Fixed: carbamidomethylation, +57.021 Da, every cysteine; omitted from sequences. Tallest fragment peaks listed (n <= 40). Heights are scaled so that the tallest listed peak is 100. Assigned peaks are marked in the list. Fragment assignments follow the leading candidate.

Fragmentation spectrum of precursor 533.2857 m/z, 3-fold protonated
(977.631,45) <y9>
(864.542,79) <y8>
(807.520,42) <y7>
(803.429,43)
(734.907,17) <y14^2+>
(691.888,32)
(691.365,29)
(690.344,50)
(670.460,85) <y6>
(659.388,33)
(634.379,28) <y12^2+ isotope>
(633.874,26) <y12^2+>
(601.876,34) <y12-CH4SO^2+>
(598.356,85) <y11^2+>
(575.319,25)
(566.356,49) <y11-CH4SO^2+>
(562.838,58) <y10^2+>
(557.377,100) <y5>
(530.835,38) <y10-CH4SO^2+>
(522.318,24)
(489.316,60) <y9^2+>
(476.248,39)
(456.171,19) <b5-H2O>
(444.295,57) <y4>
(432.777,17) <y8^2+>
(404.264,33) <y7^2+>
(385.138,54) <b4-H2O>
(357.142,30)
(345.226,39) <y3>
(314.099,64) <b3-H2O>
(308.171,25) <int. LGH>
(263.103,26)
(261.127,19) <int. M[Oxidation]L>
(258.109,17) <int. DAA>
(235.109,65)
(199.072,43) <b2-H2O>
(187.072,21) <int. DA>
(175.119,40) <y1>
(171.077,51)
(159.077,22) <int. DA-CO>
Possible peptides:
  ESDAAM[Oxidation]LGHLLVVAR [confident, 99%]
Mods: oxidation on M6; Intensity explained: 73%; Bonds covered: 12 of 14; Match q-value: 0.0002; Organism: Ramazzottius varieornatus; Residues whose order the peaks leave open: S2-D3, V13-A14

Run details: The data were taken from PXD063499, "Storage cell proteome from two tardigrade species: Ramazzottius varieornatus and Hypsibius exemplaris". The study's record names Ramazzottius varieornatus and Hypsibius exemplaris. Storage cells from 100 starved adults per replicate isolated in HBSS, filtered (35 µm), processed with iST kit (lysis, trypsin digestion); nanoLC C18 120 min gradient, Orbitrap Exploris 480 with FAIMS (CV -45/-60), DDA HCD. Digestion: trypsin. Fragmentation was carried out by HCD, with Orbitrap Exploris 480 as the instrument.